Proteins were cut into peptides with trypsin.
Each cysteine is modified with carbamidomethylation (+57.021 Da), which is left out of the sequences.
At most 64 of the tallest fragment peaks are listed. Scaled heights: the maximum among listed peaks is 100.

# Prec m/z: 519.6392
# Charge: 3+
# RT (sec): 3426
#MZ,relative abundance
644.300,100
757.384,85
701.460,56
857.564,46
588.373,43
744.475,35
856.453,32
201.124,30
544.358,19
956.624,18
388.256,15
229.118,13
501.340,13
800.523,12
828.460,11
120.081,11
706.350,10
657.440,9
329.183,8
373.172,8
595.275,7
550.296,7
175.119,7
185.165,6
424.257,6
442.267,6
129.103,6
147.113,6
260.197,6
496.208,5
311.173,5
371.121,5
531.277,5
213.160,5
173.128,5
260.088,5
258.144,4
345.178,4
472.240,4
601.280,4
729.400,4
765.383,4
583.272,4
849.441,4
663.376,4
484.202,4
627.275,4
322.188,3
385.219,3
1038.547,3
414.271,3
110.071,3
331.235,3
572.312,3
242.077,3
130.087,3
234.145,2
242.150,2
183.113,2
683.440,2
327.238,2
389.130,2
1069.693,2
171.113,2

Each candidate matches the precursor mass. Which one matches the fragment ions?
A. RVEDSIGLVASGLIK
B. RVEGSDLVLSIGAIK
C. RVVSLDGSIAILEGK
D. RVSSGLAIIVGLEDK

RVEGSDLVLSIGAIK, listed as B. Totals of matched b and y ions: 6 for A, 12 for B, 1 for C and 1 for D.

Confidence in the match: 99%
Peak identities:
  644.300 b6
  757.384 b7
  701.460 y7
  588.373 y6
  856.453 b8
  201.124 internal LS
  388.256 y4
  229.118 internal VE
  501.340 y5
  800.523 y8
  828.460 a8
  329.183 internal SIGA
  373.172 internal VEGS
  185.165 internal LV-CO
  129.103 y1-H2O
  147.113 y1
  260.197 y2
  213.160 internal LV
  173.128 internal LS-CO
  260.088 internal GSD
  258.144 internal SIG
  627.275 b6-NH3
  385.219 b3
  331.235 y3
  242.077 internal GSD-H2O
  130.087 y1-NH3
  242.150 internal IGA
  183.113 internal LS-H2O
  683.440 y7-H2O
  389.130 internal EGSD
  171.113 internal IG
Further peaks fit a co-eluting peptide: LAHLDLEGLVM(+15.99)DSK, charge 3, m/z 519.60; its peaks: y2 234.145, b3 322.188, y4 496.208, b5 550.296, y5 595.275, y7 765.383